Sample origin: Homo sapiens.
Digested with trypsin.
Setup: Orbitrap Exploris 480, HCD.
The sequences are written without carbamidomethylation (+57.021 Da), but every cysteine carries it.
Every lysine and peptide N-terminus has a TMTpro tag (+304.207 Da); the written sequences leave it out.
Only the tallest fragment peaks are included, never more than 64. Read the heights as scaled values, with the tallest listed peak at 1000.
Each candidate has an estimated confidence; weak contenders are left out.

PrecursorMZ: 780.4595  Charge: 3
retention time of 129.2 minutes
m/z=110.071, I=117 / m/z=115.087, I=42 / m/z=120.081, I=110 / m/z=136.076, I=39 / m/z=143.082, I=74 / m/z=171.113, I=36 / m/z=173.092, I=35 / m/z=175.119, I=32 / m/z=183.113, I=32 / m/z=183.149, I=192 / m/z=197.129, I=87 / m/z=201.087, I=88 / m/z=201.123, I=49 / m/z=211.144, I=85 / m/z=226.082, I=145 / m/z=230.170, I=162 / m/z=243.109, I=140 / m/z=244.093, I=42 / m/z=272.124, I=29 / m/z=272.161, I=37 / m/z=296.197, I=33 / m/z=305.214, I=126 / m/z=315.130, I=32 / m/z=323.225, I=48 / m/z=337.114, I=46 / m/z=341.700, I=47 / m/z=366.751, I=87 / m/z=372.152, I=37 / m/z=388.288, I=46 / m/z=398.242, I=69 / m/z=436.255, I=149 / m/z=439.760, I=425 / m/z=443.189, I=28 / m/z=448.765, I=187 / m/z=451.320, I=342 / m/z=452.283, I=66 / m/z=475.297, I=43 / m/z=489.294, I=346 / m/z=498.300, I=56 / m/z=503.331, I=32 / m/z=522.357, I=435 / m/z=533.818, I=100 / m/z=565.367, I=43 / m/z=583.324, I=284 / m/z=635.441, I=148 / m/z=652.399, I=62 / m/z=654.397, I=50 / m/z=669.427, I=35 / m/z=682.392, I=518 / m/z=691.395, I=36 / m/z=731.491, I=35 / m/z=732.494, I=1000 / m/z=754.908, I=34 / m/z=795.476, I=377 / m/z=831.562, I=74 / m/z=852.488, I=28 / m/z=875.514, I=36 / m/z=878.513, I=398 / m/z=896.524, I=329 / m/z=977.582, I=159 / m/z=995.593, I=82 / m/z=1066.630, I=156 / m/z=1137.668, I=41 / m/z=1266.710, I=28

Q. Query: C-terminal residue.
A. Lysine, K.

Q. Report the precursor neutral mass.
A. 2338.357 Da, where the mass equals 3 times (m/z − 1.00728).

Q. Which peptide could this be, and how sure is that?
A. MFVLTVAAENQVPLAK
Certainty: 0.99

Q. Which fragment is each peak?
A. 451.320 (y1) | 522.357 (y2) | 635.441 (y3) | 732.494 (y4) | 366.751 (y4 2+) | 831.562 (y5) | 436.255 (b1) | 583.324 (b2) | 682.392 (b3) | 795.476 (b4) | 896.524 (b5) | 995.593 (b6) | 1066.630 (b7) | 1137.668 (b8) | 1266.710 (b9) | 878.513 (b5-H2O) | 977.582 (b6-H2O) | 654.397 (a3) | 115.087 (int. AA-CO) | 143.082 (int. AA) | 171.113 (int. VA) | 173.092 (int. AE-CO) | 183.113 (int. TV-H2O) | 183.149 (int. PL-CO) | 197.129 (int. VP) | 201.087 (int. AE) | 201.123 (int. TV) | 211.144 (int. PL) | 226.082 (int. EN-H2O) | 243.109 (int. NQ) | 244.093 (int. EN) | 272.124 (int. AAE) | 272.161 (int. TVA) | 315.130 (int. AEN) | 372.152 (int. ENQ) | 443.189 (int. AENQ) | 120.081 (immonium F) | 305.214 (cleaved tag)

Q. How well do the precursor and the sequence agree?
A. m/z calculated: 780.4599. Resulting error: -0.6 ppm.

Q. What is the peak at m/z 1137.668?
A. What appears at m/z 1137.668 is b8, namely the first 8 residues (MFVLTVAA), charge 1+.

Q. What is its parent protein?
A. Cadherin-2 (CDH2, P19022), residues 457 to 472.